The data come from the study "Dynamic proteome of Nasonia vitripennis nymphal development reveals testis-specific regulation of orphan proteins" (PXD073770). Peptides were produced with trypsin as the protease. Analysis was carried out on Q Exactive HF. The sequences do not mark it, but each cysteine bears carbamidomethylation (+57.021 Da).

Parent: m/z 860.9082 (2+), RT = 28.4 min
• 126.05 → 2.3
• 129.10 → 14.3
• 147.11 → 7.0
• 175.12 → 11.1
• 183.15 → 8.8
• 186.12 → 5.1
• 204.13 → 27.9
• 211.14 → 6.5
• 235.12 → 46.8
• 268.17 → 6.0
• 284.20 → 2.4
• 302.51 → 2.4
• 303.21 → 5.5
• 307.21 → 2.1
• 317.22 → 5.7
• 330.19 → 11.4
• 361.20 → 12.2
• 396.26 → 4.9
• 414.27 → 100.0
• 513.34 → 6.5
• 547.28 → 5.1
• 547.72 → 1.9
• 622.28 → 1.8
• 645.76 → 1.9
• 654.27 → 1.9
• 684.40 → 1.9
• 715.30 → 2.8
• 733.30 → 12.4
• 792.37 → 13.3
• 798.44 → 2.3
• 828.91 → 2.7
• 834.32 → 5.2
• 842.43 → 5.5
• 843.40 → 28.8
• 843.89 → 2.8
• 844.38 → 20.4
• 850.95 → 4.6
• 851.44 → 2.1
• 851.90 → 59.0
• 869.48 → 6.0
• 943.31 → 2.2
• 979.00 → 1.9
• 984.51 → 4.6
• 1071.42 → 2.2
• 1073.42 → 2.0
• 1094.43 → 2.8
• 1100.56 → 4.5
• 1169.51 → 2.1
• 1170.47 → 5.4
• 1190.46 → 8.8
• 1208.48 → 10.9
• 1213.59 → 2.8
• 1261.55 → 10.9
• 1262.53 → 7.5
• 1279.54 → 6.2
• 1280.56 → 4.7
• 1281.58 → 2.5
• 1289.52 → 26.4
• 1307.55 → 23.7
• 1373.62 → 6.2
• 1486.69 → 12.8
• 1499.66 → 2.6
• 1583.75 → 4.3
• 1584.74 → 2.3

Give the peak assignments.
147.11: y1 +K
204.13: y2 +G
317.22: y3 +L
414.27: y4 +P
513.34: y5 +V
684.40: y7 +GN
798.44: y8 +N
869.48: y9 +A
984.51: y10 +D
1213.59: y12 +ND
1373.62: y13 +C
1486.69: y14 +L
1583.75: y15 +P
792.37: y15^2
235.12: b2 +HP
622.28: b5 +LCN
1094.43: b10
547.72: b10^2
1208.48: b11 +N
1307.55: b12 +V
654.27: b12^2
129.10: y1-H2O
186.12: y2-H2O
396.26: y4-H2O
330.19: b3-H2O
834.32: b7-H2O
1190.46: b11-H2O
1289.52: b12-H2O
645.76: b12-NH3^2
1499.66: b14-H2O
1279.54: a12
851.90: prec-H2O^2
183.15: int PL-CO
211.14: int PL
268.17: int PLG

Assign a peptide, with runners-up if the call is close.
HPLCNDDANGNVPLGK (confident)

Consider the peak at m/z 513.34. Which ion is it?
At m/z 513.34: y5, corresponding to the last 5 residues (VPLGK), charge 1+.

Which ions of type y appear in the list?
y1, y2, y3, y4, y5, y7, y8, y9, y10, y12, y13, y14 and y15.